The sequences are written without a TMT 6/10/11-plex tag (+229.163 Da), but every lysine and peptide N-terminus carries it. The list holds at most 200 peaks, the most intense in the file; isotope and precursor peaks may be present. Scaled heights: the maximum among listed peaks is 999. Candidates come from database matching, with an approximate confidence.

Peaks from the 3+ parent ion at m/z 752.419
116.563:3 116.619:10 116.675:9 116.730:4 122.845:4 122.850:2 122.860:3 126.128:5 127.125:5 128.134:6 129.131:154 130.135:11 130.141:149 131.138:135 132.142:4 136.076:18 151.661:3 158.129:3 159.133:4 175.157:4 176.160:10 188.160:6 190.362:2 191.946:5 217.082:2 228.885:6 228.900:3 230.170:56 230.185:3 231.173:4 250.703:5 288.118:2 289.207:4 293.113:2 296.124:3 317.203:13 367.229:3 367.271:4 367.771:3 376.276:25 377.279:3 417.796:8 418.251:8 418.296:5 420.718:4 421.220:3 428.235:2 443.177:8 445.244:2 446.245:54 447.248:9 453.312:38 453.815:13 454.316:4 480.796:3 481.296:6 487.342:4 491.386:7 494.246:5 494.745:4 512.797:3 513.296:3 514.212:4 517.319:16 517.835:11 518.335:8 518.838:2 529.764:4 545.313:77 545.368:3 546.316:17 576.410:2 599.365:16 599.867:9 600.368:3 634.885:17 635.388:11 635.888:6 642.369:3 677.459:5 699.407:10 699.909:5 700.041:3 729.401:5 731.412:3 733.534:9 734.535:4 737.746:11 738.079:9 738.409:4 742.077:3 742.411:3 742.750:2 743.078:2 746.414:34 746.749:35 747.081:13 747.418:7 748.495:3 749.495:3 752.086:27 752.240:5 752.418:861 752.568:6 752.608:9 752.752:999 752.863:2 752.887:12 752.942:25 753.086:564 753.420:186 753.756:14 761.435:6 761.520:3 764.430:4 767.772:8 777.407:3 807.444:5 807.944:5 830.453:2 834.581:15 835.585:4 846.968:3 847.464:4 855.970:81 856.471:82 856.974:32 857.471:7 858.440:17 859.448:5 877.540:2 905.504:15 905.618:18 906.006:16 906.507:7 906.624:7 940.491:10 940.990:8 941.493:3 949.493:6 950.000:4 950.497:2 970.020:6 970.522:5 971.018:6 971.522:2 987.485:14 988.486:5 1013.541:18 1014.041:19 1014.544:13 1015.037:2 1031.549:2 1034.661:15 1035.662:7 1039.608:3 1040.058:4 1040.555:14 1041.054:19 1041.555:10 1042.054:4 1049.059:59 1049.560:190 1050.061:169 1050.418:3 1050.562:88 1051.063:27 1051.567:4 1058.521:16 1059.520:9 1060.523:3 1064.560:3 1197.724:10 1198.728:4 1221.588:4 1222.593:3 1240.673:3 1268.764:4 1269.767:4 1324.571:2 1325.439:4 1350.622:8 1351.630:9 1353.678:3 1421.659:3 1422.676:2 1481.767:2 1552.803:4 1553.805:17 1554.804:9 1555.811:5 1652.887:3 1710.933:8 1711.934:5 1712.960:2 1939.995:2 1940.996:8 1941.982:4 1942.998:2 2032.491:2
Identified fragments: y1 +K (376.276) | y2 +K (733.534) | y2++ (367.271) | y3 +T (834.581) | y3++ (417.796) | y4 +A (905.618) | y4++ (453.312) | y5 +E (1034.661) | y5++ (517.835) | y6 +Y (1197.724) | y6++ (599.365) | y7 +A (1268.764) | y7++ (634.885) | y8++ +E (699.407) | y10++ +SE (807.444) | y11 +P (1710.933) | y11++ (855.970) | y12++ +V (905.504) | y13++ +E (970.020) | b1 +S (317.203) | b2 +E (446.245) | b3 +V (545.313) | b4 +P (642.369) | b5 +S (729.401) | b6 +E (858.440) | b7 +E (987.485) | b8 +A (1058.521) | b9 +Y (1221.588) | b10 +E (1350.622) | b11 +A (1421.659) | b13++ +TK (940.491) | y11-H2O++ (846.968) | y11-NH3++ (847.464) | b2-H2O (428.235) | a1 (289.207) | a2 (418.251) | a3 (517.319) | precursor-H2O+++ (746.414) | precursor+++ (752.418) | int(SE) (217.082) | int(YE) (293.113) | int(PSEE) (443.177) | int(PSEEA) (514.212) | imm Y (136.076) | intact tag (230.170) | reporter ion (126.128) | reporter ion (127.125) | reporter ion (128.134) | reporter ion (129.131) | reporter ion (130.135) | reporter ion (130.141) | reporter ion (131.138) | reporter ion iso1 (132.142) | intact tag iso1 (231.173) | y2++ iso1 (367.771) | y1 iso1 (377.279) | y3++ iso1 (418.296) | b2 iso1 (447.248) | y4++ iso1 (453.815) | y4++ iso2 (454.316) | y5++ iso1 (518.335) | y5++ iso2 (518.838) | b3 iso1 (546.316) | y6++ iso1 (599.867) | y6++ iso2 (600.368) | y7++ iso1 (635.388) | y7++ iso2 (635.888) | y8++ iso1 (699.909) | y2 iso1 (734.535) | precursor-H2O+++ iso1 (746.749) | precursor-H2O+++ iso2 (747.081) | precursor-H2O+++ iso3 (747.418) | precursor+++ iso1 (752.752) | y10++ iso1 (807.944) | y3 iso1 (835.585) | y11++ iso1 (856.471) | y11++ iso2 (856.974) | y11++ iso3 (857.471) | b6 iso1 (859.448) | y12++ iso1 (906.006) | y12++ iso2 (906.507) | y4 iso1 (906.624) | b13++ iso1 (940.990) | b13++ iso2 (941.493) | y13++ iso1 (970.522) | y13++ iso2 (971.018) | y13++ iso3 (971.522) | b7 iso1 (988.486) | y5 iso1 (1035.662) | b8 iso1 (1059.520) | b8 iso2 (1060.523) | y6 iso1 (1198.728) | b9 iso1 (1222.593) | y7 iso1 (1269.767) | b10 iso1 (1351.630) | y11 iso1 (1711.934)
Candidate: SEVPSEEAYEATKK
Assignment confidence: confident, 99%
Other possibilities: none found
Modified residues: only the fixed ones; Theoretical neutral mass: 2254.2301 Da; Intensity explained: 65%; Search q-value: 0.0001; Observed mass: 2254.235 Da

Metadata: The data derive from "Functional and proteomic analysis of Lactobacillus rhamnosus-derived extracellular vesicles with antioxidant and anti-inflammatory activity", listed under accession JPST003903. The sample originates from Lacticaseibacillus rhamnosus. Conditions of this sample: strain: BS-Pro-8 (KCTC 15876BP); material: bacterial vesicles (extracellular vesicles and cell-derived vesicles, pooled); method: TMT 6-plex, nano-LC C18, Orbitrap Exploris 480; tmt channels: extracellular vesicles and cell-derived vesicles. Proteins were cut into peptides with trypsin. Ion dissociation was performed by HCD.